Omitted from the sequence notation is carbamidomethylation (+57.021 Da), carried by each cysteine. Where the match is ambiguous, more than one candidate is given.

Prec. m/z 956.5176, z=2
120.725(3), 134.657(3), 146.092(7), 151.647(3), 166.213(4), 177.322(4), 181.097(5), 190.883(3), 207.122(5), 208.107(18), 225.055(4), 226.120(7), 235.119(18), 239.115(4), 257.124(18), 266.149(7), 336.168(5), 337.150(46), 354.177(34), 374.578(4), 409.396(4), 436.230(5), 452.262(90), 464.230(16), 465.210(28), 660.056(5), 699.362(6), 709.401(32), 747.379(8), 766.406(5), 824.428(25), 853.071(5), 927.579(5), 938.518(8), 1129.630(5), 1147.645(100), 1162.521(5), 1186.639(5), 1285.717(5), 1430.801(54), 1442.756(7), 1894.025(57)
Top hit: QPQQPSVPLLN(deam)GTVPHAK, 90%
PTMs: deamidation on N11 | Chemical formula: C85H138N24O26 | Precursor mass error: -0.4 ppm | Share of listed intensity explained: 76% | Protein match: N-terminal methionine N(alpha)-acetyltransferase NatE (LOC113495549, A0A7E5VP59) | Position in protein: 156-173 | Organism: Trichoplusia ni | Measured neutral mass: 1911.021 Da | Order not shown by the fragments: Q1-P2, P5-V7, P8-L10, G12-V14, P15-K18
Explained peaks:
| m/z | ion |
|---|---|
| 207.122 | int PH-CO |
| 208.107 | b(2)-H2O |
| 226.120 | b(2) |
| 235.119 | int PH |
| 257.124 | int QQ |
| 336.168 | b(3)-H2O |
| 337.150 | b(3)-NH3 |
| 354.177 | b(3) |
| 452.262 | y(4) |
| 464.230 | b(4)-H2O |
| 465.210 | b(4)-NH3 |
| 709.401 | y(7) |
| 747.379 | b(7)-H2O |
| 824.428 | y(8) |
| 1129.630 | y(11)-H2O |
| 1147.645 | y(11) |
| 1430.801 | y(14) |
| 1442.756 | b(14)-H2O |

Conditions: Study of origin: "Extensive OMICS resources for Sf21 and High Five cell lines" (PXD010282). Species listed for the study: Spodoptera frugiperda and Trichoplusia ni. Protease for the digest: trypsin. Where isotope peaks gave a fragment's charge, it was converted to its singly charged m/z.